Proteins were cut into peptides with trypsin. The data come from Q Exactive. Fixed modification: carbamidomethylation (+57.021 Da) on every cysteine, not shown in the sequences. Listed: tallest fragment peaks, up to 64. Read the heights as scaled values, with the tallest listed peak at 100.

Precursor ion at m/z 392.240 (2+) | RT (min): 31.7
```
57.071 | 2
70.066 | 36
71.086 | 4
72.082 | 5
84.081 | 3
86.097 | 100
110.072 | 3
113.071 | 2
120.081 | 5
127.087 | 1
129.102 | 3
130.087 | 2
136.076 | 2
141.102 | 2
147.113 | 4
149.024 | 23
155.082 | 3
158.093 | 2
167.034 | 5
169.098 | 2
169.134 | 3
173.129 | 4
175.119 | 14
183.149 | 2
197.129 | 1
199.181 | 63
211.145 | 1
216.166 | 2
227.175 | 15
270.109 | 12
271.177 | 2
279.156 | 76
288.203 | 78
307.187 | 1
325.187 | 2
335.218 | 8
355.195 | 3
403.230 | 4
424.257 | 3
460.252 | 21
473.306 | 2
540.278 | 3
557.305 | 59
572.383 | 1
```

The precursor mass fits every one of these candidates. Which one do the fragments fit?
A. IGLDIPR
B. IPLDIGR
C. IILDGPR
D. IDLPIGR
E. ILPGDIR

It is E, ILPGDIR.

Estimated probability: 99%
Peak assignments: 86.097: L/I immonium; 288.203: y2; 279.156: y5^2; 199.181: a2; 557.305: y5; 70.066: P immonium; 460.252: y4; 227.175: b2; 175.119: y1; 270.109: int PGD; 403.230: y3; 540.278: y5-NH3; 155.082: int PG; 271.177: y2-NH3; 158.093: y1-NH3; 183.149: int LP-CO; 127.087: int PG-CO; 211.145: int LP